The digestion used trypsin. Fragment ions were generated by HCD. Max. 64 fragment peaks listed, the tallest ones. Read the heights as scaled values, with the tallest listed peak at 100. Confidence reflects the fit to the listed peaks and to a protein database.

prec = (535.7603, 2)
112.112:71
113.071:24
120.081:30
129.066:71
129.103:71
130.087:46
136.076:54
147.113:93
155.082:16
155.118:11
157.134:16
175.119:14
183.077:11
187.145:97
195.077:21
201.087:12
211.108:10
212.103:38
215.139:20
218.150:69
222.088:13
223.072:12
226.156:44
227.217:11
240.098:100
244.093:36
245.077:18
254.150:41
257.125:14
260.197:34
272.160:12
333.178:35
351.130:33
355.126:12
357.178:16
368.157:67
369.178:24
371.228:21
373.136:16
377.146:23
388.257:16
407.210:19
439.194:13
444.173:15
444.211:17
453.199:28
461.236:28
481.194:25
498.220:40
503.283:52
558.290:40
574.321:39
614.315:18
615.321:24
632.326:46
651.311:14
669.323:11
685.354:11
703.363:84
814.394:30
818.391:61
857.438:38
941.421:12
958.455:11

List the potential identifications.
#1 (pyro)-QQQAEDQLK - confident

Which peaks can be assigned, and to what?
129.103 -> y1-H2O | 130.087 -> y1-NH3 | 147.113 -> y1 | 212.103 -> a2 | 222.088 -> b2-H2O | 223.072 -> b2-NH3 | 240.098 -> b2 | 260.197 -> y2 | 351.130 -> b3-NH3 | 355.126 -> internal-EDQ-H2O | 357.178 -> internal-DQL | 368.157 -> b3 | 371.228 -> y3-NH3 | 373.136 -> internal-EDQ | 388.257 -> y3 | 407.210 -> y7-H2O^2+ | 439.194 -> b4 | 444.173 -> internal-QAED | 503.283 -> y4 | 614.315 -> y5-H2O | 632.326 -> y5 | 685.354 -> y6-H2O | 703.363 -> y6 | 814.394 -> y7-NH3

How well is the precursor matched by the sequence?
Theoretical m/z 535.7593; mass error +1.9 ppm.

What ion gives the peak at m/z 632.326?
The peak at m/z 632.326 is assigned to y5, which represents the last 5 residues (EDQLK), charge 1+.

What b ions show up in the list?
b2, b3 and b4.

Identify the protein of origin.
Myosin-9a isoform X1 (myh9a, A0A8M2BD16), residues 865 to 873.